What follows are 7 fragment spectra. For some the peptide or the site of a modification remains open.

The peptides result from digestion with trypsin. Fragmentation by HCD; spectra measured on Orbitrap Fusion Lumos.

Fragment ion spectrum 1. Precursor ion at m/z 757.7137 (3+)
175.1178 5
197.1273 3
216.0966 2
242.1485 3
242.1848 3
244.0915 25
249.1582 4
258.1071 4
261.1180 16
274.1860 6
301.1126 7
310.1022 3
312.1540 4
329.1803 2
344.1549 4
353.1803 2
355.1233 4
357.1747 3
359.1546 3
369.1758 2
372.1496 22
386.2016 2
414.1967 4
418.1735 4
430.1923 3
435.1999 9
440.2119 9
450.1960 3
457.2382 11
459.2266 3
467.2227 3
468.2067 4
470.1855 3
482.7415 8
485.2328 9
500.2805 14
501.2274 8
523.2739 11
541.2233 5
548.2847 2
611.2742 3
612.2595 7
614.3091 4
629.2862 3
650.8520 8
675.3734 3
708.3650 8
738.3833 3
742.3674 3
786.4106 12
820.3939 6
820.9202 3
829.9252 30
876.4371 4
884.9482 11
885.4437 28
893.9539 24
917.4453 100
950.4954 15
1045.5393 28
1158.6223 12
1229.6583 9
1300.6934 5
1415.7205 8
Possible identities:
  AGDQIQSGVDAAIKPGNTLPM[Dioxidation]R	0.85
Marked peaks: y(1) = 175.1178 | a(3) = 216.0966 | int. QI = 242.1485 | int. IK = 242.1848 | b(3) = 244.0915 | int. DAA = 258.1071 | int. GDQ = 301.1126 | int. IQS = 329.1803 | a(4) = 344.1549 | b(4)-NH3 = 355.1233 | int. DQI = 357.1747 | int. SGVD = 359.1546 | b(4) = 372.1496 | int. IQSG = 386.2016 | int. GDQI = 414.1967 | y(3)-NH3 = 418.1735 | y(3) = 435.1999 | a(5) = 457.2382 | y(8)^2 = 459.2266 | b(5)-H2O = 467.2227 | b(5)-NH3 = 468.2067 | b(5) = 485.2328 | y(9)^2 = 523.2739 | y(4) = 548.2847 | y(12)^2 = 650.8520 | y(13)^2 = 708.3650 | y(15)^2 = 786.4106 | y(7) = 820.3939 | y(16)-H2O^2 = 820.9202 | y(16)^2 = 829.9252 | y(17)-H2O^2 = 884.9482 | y(17)-NH3^2 = 885.4437 | y(17)^2 = 893.9539 | y(8) = 917.4453 | y(18)^2 = 950.4954 | y(9) = 1045.5393 | y(10) = 1158.6223 | y(11) = 1229.6583 | y(12) = 1300.6934 | y(13) = 1415.7205

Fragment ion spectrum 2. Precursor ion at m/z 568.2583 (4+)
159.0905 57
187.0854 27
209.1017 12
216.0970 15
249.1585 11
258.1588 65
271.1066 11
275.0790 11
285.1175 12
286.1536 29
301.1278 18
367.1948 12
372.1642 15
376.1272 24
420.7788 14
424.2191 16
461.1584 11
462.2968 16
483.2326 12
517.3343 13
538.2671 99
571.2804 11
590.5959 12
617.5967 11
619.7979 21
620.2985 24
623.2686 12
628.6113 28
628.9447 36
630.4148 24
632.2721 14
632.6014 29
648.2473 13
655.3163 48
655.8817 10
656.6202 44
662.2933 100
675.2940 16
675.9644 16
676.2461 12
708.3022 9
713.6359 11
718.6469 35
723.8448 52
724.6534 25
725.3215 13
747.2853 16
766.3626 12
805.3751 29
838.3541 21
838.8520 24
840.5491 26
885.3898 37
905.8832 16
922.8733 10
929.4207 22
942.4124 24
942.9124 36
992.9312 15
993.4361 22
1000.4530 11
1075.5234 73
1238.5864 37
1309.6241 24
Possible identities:
  VWTNC[Carbamidomethyl]YHAYPAH[Carbamidomethyl]AAFGGYK	0.70
Marked peaks: immonium W = 159.0905 | int. HA = 209.1017 | int. TN = 216.0970 | a(2) = 258.1588 | int. NC[Carbamidomethyl] = 275.0790 | b(2) = 286.1536 | int. YH = 301.1278 | y(3) = 367.1948 | int. YHA = 372.1642 | int. TNC[Carbamidomethyl] = 376.1272 | y(4) = 424.2191 | int. C[Carbamidomethyl]YH = 461.1584 | b(4)-H2O = 483.2326 | y(10)^2 = 538.2671 | y(5) = 571.2804 | y(15)^3 = 590.5959 | y(11)^2 = 619.7979 | y(11)^2 13C = 620.2985 | y(16)^3 = 628.6113 | y(16)^3 13C = 628.9447 | y(12)^2 = 655.3163 | y(17)^3 = 662.2933 | y(13)^2 = 723.8448 | y(14)^2 = 805.3751 | y(15)^2 = 885.3898 | y(16)^2 = 942.4124 | y(16)^2 13C = 942.9124 | y(17)^2 = 992.9312 | y(17)^2 13C = 993.4361 | y(10) = 1075.5234 | y(11) = 1238.5864 | y(12) = 1309.6241

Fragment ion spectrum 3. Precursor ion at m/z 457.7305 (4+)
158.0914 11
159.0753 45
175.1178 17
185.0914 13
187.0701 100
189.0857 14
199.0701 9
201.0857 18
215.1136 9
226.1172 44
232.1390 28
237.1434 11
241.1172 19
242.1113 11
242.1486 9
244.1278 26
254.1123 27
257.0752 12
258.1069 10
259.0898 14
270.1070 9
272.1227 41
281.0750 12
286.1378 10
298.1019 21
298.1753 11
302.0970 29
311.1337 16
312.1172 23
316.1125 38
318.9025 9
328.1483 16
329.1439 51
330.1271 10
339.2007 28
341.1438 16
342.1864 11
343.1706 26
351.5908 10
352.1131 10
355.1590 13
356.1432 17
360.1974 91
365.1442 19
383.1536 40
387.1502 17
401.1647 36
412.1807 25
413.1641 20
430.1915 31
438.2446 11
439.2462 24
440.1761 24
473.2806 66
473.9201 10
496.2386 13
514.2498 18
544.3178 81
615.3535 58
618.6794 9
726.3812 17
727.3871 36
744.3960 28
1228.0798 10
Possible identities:
  DT[Dehydrated]TTIIDGVGEEAAIQGR	0.25
  D[Dehydrated]TTTIIDGVGEEAAIQGR	0.25
  DTT[Dehydrated]TIIDGVGEEAAIQGR	0.20
  DTTT[Dehydrated]IIDGVGEEAAIQGR	0.15
The doubt is over which residue is modified.
Marked peaks, taking the likeliest candidate: y(1)-NH3 = 158.0914 | int. GE-CO = 159.0753 | y(1) = 175.1178 | int. T[Dehydrated]T = 185.0914 | int. GE = 187.0701 | b(2) = 199.0701 | int. EA = 201.0857 | y(2)-NH3 = 215.1136 | y(2) = 232.1390 | y(4)^2 = 237.1434 | int. IQ = 242.1486 | int. EE = 259.0898 | a(3) = 272.1227 | int. T[Dehydrated]TT = 286.1378 | int. GEE-H2O = 298.1019 | int. EEA-H2O = 312.1172 | int. GEE = 316.1125 | int. DGVG = 329.1439 | int. EEA = 330.1271 | y(3)-H2O = 342.1864 | y(3)-NH3 = 343.1706 | y(3) = 360.1974 | b(4)-H2O = 383.1536 | int. GEEA = 387.1502 | b(4) = 401.1647 | y(4) = 473.2806 | b(5)-H2O = 496.2386 | b(5) = 514.2498 | y(5) = 544.3178 | y(6) = 615.3535 | y(7)-H2O = 726.3812 | y(7) = 744.3960

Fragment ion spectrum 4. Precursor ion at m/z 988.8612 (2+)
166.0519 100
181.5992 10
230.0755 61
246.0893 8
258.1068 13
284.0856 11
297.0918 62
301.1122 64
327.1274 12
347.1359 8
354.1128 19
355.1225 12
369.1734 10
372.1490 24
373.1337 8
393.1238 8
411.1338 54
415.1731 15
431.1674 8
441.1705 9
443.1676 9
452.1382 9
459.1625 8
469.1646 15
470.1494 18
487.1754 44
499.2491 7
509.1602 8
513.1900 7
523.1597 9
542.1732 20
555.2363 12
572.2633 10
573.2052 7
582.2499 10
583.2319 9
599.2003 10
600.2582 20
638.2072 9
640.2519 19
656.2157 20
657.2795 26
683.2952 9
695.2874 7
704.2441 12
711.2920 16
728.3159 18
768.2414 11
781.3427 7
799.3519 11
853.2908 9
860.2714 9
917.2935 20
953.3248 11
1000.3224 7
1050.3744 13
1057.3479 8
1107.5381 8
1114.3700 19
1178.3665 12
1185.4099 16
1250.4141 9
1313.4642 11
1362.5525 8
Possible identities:
  NDAADLGAAGGM[Dioxidation]GGMGGMGGMM[Oxidation]	0.55
  NDAADLGAAGGMGGM[Dioxidation]GGMGGMM[Oxidation]	0.30
The doubt is over which residue is modified.
Marked peaks, taking the likeliest candidate: y(1) = 166.0519 | b(2) = 230.0755 | int. GGM = 246.0893 | int. DAA = 258.1068 | b(3)-NH3 = 284.0856 | y(2) = 297.0918 | b(3) = 301.1122 | y(4)-CH4SO = 347.1359 | y(3) = 354.1128 | b(4)-NH3 = 355.1225 | b(4) = 372.1490 | int. DAAD = 373.1337 | y(4)-H2O = 393.1238 | y(4) = 411.1338 | b(5)-H2O = 469.1646 | b(5)-NH3 = 470.1494 | b(5) = 487.1754 | y(5) = 542.1732 | a(6) = 572.2633 | b(6)-H2O = 582.2499 | b(6)-NH3 = 583.2319 | y(6) = 599.2003 | b(6) = 600.2582 | b(7)-NH3 = 640.2519 | y(7) = 656.2157 | b(7) = 657.2795 | b(8)-NH3 = 711.2920 | b(8) = 728.3159 | b(9)-H2O = 781.3427 | b(9) = 799.3519 | y(11)-CH4SO = 1000.3224 | y(12)-CH4SO = 1057.3479 | y(13)-CH4SO = 1114.3700 | y(13) = 1178.3665 | y(14)-CH4SO = 1185.4099 | y(16)-CH4SO = 1313.4642

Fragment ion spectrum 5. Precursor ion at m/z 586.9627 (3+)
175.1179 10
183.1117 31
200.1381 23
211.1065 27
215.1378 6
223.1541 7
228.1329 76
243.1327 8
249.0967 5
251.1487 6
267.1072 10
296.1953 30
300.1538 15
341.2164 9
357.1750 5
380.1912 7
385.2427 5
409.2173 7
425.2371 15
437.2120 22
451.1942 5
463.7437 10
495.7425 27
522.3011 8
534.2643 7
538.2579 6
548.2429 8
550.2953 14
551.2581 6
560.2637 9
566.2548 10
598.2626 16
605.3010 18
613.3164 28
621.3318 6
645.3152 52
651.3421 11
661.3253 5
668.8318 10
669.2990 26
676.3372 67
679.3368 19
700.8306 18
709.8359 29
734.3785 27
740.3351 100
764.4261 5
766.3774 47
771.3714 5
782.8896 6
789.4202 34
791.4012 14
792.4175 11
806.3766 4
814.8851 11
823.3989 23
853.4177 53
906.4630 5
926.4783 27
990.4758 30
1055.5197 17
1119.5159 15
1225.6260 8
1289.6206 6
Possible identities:
  LNLEGLEHIAAFM[Oxidation]Q[Deamidated]R	0.99
Marked peaks: y(1) = 175.1179 | a(2) = 200.1381 | b(2)-NH3 = 211.1065 | int. LE-CO = 215.1378 | int. HI-CO = 223.1541 | b(2) = 228.1329 | int. LE = 243.1327 | int. EH-H2O = 249.0967 | int. HI = 251.1487 | int. EH = 267.1072 | int. LEG = 300.1538 | b(3) = 341.2164 | int. NLE = 357.1750 | int. LEH = 380.1912 | int. GLEH = 437.2120 | y(3) = 451.1942 | y(8)-CH4SO^2 = 463.7437 | y(8)^2 = 495.7425 | y(4)-CH4SO = 534.2643 | y(9)-H2O^2 = 551.2581 | y(9)^2 = 560.2637 | y(4) = 598.2626 | y(5)-CH4SO = 605.3010 | y(11)-CH4SO^2 = 613.3164 | y(11)^2 = 645.3152 | y(5) = 669.2990 | y(6)-CH4SO = 676.3372 | y(12)-H2O^2 = 700.8306 | y(12)^2 = 709.8359 | y(13)-CH4SO^2 = 734.3785 | y(6) = 740.3351 | y(13)^2 = 766.3774 | y(7)-CH4SO = 789.4202 | y(14)-CH4SO^2 = 791.4012 | y(14)-NH3^2 = 814.8851 | y(14)^2 = 823.3989 | y(7) = 853.4177 | b(8) = 906.4630 | y(8)-CH4SO = 926.4783 | y(8) = 990.4758 | y(9)-CH4SO = 1055.5197 | y(9) = 1119.5159 | y(11)-CH4SO = 1225.6260 | y(11) = 1289.6206

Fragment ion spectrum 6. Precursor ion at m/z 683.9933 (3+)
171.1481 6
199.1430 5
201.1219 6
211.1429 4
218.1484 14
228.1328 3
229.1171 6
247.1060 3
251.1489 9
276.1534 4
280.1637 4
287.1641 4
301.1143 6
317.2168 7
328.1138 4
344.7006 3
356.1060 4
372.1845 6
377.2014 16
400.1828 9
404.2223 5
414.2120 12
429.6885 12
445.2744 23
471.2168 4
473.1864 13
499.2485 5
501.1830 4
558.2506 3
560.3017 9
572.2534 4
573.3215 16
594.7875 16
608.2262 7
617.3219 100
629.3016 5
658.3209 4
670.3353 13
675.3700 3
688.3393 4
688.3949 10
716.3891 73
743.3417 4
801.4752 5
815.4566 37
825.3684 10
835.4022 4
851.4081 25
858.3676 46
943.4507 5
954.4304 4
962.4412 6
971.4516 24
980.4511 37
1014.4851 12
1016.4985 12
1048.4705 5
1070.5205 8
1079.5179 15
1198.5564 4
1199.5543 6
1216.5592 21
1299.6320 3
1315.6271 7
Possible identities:
  IHYSQNDLVEYS[Formyl]PVTEK	0.90
Marked peaks: b(2) = 251.1489 | y(2) = 276.1534 | y(5)^2 = 287.1641 | y(3) = 377.2014 | b(3) = 414.2120 | b(7)^2 = 429.6885 | int. QNDL = 471.2168 | y(5) = 573.3215 | b(5) = 629.3016 | y(6)-H2O = 670.3353 | b(6) = 743.3417 | y(7) = 851.4081 | b(7) = 858.3676 | b(8)-NH3 = 954.4304 | y(8)-H2O = 962.4412 | b(8) = 971.4516 | y(8) = 980.4511 | b(9) = 1070.5205 | y(9) = 1079.5179 | b(10) = 1199.5543

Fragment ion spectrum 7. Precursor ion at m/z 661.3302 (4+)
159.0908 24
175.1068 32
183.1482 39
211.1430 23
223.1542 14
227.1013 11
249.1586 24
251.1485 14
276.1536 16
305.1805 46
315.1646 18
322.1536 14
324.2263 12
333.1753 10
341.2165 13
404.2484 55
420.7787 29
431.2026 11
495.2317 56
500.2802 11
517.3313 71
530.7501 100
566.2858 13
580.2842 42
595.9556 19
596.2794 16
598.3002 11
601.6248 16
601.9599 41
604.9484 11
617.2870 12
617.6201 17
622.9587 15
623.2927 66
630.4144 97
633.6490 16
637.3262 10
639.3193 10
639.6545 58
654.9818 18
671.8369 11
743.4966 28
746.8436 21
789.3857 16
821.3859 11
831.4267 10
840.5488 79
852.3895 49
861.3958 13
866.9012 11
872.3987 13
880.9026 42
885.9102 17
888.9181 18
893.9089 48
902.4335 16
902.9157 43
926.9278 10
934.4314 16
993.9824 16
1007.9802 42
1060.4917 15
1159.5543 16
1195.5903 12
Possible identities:
  HIVMHNEQAVISPSWSIHSGVGTK[Formyl]	0.40
Marked peaks: immonium W = 159.0908 | y(1) = 175.1068 | a(2) = 223.1542 | b(2) = 251.1485 | y(2) = 276.1536 | y(3)-H2O = 315.1646 | y(3) = 333.1753 | b(7)^2 = 431.2026 | b(8)^2 = 495.2317 | b(9)^2 = 530.7501 | b(10)^2 = 580.2842 | b(7) = 861.3958 | b(9) = 1060.4917 | b(10) = 1159.5543